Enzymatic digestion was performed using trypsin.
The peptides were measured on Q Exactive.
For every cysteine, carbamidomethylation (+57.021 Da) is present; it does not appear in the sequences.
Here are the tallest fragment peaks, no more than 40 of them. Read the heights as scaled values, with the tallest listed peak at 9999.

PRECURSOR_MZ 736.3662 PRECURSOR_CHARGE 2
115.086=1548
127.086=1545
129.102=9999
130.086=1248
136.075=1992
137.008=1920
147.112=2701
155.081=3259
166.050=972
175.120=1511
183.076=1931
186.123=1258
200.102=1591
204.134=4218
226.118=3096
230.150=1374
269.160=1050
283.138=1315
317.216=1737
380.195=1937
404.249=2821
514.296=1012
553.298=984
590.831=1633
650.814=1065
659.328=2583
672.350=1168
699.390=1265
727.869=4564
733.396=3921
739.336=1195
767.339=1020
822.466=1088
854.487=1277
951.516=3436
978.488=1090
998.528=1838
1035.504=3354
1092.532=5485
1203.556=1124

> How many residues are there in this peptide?
Peptide length = 16 residues.

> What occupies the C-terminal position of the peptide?
K = lysine.

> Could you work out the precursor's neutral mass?
1470.718 Da, the result of (m/z minus 1.00728) times 2.

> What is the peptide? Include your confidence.
PGPQGGGSTPTMSLGK [confident]

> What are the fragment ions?
147.11 y1
204.13 y2
317.22 y3
404.25 y4
733.40 y7
978.49 y10
1035.50 y11
1092.53 y12
659.33 y14 2+
155.08 b2
380.20 b4
739.34 b9
129.10 y1-H2O
130.09 y1-NH3
186.12 y2-H2O
1203.56 y13-NH3
650.81 y14-NH3 2+
127.09 a2
226.12 internal PQ
283.14 internal GPQ

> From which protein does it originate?
CDC42 effector protein 1 (CDC42EP1, F7HFX4, Macaca mulatta), residues 2 to 17.

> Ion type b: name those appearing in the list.
b2, b4 and b9.